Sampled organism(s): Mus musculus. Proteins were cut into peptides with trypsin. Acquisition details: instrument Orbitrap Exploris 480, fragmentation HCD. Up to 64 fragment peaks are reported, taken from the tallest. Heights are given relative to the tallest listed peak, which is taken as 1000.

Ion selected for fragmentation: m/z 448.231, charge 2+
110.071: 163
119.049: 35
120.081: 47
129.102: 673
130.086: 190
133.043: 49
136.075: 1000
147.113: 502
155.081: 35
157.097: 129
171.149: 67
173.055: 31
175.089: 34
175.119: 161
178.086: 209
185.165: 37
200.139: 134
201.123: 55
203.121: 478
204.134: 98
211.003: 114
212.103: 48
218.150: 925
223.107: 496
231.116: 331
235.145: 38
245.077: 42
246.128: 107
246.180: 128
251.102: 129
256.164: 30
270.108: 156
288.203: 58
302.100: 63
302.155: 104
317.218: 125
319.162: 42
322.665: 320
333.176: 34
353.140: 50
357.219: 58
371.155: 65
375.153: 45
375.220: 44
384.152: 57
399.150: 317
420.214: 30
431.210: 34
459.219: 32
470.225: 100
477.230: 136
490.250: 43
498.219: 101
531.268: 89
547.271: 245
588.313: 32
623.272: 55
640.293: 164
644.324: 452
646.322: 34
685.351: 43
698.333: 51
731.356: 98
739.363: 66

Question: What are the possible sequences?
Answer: GVVYGTDGK (confidence 0.99)

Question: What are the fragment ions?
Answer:
- 136.08: immonium Y
- 129.10: a2
- 147.11: y1
- 130.09: y1-NH3
- 640.29: y6
- 477.23: y5
- 157.10: b2
- 204.13: y2
- 739.36: y7
- 623.27: y6-NH3
- 319.16: y3
- 459.22: y5-H2O
- 256.16: b3
Probably mixed in: YSPGDEVK (2+, m/z 447.71): y2 246.18, b2 251.10, y3 375.22, y4 490.25, y5 547.27, y6 644.32, y7 731.36